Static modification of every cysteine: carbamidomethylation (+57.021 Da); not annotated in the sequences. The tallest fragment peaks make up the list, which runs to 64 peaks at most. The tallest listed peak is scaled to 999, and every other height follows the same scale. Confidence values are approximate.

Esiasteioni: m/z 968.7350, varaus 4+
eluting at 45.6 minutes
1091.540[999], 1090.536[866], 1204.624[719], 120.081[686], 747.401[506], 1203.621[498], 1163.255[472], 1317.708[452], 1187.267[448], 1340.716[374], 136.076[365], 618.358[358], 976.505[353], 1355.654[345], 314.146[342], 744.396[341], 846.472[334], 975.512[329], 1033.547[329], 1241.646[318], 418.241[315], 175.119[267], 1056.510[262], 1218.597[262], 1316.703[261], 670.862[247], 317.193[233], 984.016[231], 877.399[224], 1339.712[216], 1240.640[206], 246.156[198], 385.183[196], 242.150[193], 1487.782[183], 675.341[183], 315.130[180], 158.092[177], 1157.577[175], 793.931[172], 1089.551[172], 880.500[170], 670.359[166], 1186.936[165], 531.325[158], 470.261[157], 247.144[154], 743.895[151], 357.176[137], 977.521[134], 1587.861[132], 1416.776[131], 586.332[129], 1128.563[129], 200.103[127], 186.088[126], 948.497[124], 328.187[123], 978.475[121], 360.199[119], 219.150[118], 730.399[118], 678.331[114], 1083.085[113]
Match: NAQAPPRPGACLEEDTVVAVLNTIHEIVSDSLDNAR - 0.90
Modified residues: only the fixed ones; Elemental formula: C163H267N49O58S; Calculated mass: 3870.9170 Da; Explained intensity: 27%; Precursor neutral mass: 3870.911 Da; Stretches of unproven order: N1-A2, P5-T16, V20-I24, I27-V28, S29-D30, S31-D33
Peak identities:
m/z 1163.255: y_32+++
m/z 1187.267: y_33+++ M+1
m/z 1355.654: y_12
m/z 314.146: b_3
m/z 1033.547: y_19++
m/z 175.119: y_1
m/z 1218.597: y_11
m/z 984.016: y_18++
m/z 877.399: y_8
m/z 246.156: y_2
m/z 385.183: b_4
m/z 675.341: y_6
m/z 158.092: a_2
m/z 1089.551: y_10
m/z 1186.936: y_33+++
m/z 186.088: b_2
m/z 948.497: y_17++
m/z 360.199: y_3
m/z 678.331: y_12++
m/z 1083.085: y_20++

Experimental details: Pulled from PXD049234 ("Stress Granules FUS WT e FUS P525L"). The sample was taken from Homo sapiens. Recorded for this sample: material: stress granule immunoprecipitate; genotype: FUS P525L; treatment: anti-GFP pull-down (GFP-G3BP1); stress: sodium arsenite 0.5 mM. The sample was digested using trypsin. Acquired on Orbitrap Exploris 480 with HCD.